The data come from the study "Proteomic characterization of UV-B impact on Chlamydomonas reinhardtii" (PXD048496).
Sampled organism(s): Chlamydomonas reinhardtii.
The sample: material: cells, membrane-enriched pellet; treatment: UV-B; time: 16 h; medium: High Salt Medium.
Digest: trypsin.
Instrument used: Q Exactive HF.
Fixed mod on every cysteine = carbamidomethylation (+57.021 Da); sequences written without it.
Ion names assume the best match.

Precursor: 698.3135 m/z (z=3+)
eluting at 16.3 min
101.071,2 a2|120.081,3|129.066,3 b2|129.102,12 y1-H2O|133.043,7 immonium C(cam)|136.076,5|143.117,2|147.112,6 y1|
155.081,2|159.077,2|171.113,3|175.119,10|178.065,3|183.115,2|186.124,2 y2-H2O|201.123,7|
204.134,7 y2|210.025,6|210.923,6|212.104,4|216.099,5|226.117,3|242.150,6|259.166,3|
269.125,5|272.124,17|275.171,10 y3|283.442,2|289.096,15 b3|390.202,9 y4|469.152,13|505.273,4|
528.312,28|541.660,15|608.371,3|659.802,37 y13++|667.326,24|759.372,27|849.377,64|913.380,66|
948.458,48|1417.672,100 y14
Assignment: AGCQCVVLSDRPDGGMDAGK
Reliability: 90%
Modified residues: only the fixed ones | Formula: C82H137N27O31S3 | Calculated mass: 2091.9136 Da | Matched intensity: 35% | Bond coverage: 8 of 19 | Protein match: glutamate synthase (ferredoxin) (CHLRE_12g514050v5, A0A2K3D3L7) | Protein positions: 705-724 | Organism: Chlamydomonas reinhardtii | Precursor neutral mass: 2091.919 Da | Stretches of unproven order: A1-G2, Q4-V6, L8-M16